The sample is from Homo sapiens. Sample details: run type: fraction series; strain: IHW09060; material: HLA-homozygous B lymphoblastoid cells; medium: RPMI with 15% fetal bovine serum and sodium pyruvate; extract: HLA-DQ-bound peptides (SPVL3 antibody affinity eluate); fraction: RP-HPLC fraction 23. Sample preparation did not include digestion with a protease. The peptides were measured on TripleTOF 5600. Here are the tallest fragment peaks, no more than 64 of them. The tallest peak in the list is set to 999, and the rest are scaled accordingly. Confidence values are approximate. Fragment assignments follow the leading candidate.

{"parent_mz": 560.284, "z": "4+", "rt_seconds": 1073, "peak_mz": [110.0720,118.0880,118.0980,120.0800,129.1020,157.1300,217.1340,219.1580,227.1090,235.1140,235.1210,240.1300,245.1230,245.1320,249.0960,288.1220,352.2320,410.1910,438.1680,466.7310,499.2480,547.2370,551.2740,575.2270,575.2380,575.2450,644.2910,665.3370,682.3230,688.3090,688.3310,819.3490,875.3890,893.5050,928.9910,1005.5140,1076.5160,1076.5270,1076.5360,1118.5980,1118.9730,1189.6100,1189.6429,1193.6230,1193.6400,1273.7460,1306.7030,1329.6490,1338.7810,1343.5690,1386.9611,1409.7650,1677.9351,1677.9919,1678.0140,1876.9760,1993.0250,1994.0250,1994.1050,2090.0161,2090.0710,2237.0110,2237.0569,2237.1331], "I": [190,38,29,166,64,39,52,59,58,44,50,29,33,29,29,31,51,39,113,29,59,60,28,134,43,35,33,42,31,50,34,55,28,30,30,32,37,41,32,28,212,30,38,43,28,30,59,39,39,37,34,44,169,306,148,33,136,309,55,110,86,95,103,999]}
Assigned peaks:
* 110.0720 = immonium H
* 118.0880 = y1
* 120.0800 = immonium F
* 217.1340 = a2
* 245.1320 = b2
* 410.1910 = b7++
* 466.7310 = b8++
* 665.3370 = y17+++
* 682.3230 = b6
* 819.3490 = b7
* 893.5050 = y8
* 928.9910 = y16++
* 1193.6230 = y10
* 1306.7030 = y11
* 1993.0250 = b16
* 1994.0250 = y17
Putative peptide: FPHGNEHLLNWARKEYGAV [90%]
PTMs: none; Molecular formula: C103H148N30O27; Calculated mass: 2237.1130 Da; Intensity explained: 24%; Cleavages seen: 9 of 18; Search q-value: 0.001; Protein: Transforming growth factor beta receptor type 3 (TGFBR3, Q03167); Protein positions: 153-171; Species: Homo sapiens; Observed mass: 2237.107 Da; Residues the ladder does not order: F1-P2, G4-E6, N10-W11, A12-Y16, G17-A18